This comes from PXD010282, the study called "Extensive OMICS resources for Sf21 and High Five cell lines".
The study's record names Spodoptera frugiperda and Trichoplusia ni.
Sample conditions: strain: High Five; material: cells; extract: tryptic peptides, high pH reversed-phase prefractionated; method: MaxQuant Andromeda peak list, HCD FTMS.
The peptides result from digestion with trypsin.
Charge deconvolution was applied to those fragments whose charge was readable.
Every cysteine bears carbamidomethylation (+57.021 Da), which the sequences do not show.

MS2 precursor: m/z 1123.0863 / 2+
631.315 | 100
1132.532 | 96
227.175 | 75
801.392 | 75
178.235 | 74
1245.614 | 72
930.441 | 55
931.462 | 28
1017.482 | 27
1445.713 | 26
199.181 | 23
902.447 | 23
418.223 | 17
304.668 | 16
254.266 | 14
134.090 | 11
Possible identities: {"LIITETESLLTETPHTN(deam)GFK": "65%"}
Ion assignments:
* 199.181 = a2
* 227.175 = b2
* 801.392 = y7
* 902.447 = y8
* 1132.532 = y10
* 1245.614 = y11
* 1445.713 = y13